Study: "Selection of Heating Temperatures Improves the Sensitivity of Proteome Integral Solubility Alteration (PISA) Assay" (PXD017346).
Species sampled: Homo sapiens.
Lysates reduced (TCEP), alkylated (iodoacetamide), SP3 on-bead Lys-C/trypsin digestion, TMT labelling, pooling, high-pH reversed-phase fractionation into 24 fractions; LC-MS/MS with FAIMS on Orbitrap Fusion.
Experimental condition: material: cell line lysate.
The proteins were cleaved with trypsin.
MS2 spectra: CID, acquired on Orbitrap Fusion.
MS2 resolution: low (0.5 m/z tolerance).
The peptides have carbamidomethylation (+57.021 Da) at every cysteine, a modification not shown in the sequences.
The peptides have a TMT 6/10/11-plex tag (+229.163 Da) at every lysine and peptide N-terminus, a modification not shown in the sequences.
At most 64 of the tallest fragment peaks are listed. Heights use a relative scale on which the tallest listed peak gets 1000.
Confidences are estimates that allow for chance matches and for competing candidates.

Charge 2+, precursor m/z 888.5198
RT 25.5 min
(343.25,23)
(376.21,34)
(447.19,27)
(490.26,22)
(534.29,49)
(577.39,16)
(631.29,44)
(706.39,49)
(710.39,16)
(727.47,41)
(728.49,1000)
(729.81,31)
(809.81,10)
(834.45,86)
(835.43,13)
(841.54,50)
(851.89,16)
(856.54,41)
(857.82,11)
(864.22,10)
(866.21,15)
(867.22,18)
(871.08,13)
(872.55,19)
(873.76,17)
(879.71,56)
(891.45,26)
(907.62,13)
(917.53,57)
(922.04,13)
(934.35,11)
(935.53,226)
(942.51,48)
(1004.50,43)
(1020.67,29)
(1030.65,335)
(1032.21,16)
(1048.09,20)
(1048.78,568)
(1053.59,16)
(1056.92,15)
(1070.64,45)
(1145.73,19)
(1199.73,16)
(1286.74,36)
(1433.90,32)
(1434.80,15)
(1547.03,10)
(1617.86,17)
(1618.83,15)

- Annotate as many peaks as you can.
  b1 (343.25); y1 (376.21); y2 (447.19); b2 (490.26); y3 (534.29); b3 (577.39); y4 (631.29); b4 (706.39); y5 (728.49); b5 (834.45); b5 iso1 (835.43); y6 (841.54); precursor-H2O++ (879.71); b6-H2O (917.53); b6 (935.53); y7 (942.51); a7 (1020.67); b7-H2O (1030.65); b7 (1048.78); y8 (1070.64); y10 (1286.74); y11 (1433.90); y11 iso1 (1434.80)

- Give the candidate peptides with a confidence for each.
  IFSEQTIPPSAK
Reliability: almost certain

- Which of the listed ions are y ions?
  y1, y2, y3, y4, y5, y6, y7, y8, y10 and y11.

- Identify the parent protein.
  Isocitrate dehydrogenase [NAD] subunit gamma, mitochondrial (IDH3G, P51553), residues 39 to 50.